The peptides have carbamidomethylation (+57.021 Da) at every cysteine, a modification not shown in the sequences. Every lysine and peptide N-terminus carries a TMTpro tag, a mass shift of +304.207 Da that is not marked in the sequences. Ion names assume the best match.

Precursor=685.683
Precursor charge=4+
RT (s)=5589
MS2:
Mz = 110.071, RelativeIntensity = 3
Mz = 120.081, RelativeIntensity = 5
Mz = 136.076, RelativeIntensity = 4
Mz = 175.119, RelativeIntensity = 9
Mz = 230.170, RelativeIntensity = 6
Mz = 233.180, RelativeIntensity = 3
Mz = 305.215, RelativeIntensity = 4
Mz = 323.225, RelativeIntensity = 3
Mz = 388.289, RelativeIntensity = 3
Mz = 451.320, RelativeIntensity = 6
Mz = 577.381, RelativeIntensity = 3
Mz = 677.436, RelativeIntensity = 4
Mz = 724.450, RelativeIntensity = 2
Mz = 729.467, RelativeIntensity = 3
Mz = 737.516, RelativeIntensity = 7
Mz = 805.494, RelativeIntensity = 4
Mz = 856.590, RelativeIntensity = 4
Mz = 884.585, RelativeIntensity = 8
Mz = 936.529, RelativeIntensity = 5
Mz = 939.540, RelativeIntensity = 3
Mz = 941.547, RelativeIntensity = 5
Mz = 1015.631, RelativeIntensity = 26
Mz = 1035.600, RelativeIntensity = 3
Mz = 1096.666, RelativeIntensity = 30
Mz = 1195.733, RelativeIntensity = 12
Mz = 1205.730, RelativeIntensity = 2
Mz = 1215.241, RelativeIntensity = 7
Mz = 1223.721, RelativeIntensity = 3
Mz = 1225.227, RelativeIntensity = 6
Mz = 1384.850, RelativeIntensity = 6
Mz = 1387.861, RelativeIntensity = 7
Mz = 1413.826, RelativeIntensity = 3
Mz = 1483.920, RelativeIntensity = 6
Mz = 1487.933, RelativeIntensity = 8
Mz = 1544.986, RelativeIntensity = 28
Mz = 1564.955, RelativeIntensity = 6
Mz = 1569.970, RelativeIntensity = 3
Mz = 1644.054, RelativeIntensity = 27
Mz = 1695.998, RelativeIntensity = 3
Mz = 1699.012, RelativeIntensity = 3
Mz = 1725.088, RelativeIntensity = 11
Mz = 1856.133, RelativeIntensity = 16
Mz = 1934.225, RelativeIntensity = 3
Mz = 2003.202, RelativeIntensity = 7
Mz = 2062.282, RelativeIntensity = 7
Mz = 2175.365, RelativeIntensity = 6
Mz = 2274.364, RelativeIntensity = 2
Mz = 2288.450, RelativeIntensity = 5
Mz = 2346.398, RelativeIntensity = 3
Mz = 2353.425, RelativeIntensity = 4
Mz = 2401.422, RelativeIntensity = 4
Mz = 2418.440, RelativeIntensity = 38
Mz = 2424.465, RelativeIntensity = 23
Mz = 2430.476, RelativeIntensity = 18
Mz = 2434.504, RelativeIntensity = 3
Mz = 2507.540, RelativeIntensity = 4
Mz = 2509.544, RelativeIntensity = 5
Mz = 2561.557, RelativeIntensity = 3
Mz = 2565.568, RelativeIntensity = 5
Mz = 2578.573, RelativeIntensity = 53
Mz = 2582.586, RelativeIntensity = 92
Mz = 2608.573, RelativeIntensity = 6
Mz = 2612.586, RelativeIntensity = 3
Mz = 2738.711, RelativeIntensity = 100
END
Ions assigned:
- immonium F, 120.081
- immonium Y, 136.076
- y1, 175.119
- cleaved tag, 305.215
- y5, 677.436
- b1, 737.516
- y6, 805.494
- a2, 856.590
- b2, 884.585
- y8, 1015.631
- b4, 1096.666
- b5, 1195.733
- y10, 1544.986
- y11, 1644.054
- b7, 1725.088
- y13, 1856.133
- y14, 2003.202
- b13-H2O, 2434.504
Likeliest peptide: KFPDVPKPLQILYIR [0.99]
PTMs: only the fixed ones
Formula: C113[13C]21H218N24[15N]6O29
Monoisotopic mass: 2738.7033 Da
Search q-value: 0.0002
From protein: FAD synthase (rCG_62600, A6J6F7)
Residues: 326-340
Measured neutral mass: 2738.703 Da

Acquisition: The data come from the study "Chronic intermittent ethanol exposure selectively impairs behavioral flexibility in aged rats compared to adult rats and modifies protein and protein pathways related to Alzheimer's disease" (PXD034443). The material is from Rattus norvegicus. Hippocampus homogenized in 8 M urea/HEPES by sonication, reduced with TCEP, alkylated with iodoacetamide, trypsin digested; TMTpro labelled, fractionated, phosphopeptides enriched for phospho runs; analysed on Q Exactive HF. Sample conditions: material: hippocampus; time: young adult (8 weeks old at start); tmt mix: ethanol gavage and water gavage rats; fraction: 6. The protein sample was treated with trypsin for digestion. Instrument for these spectra: Q Exactive HF.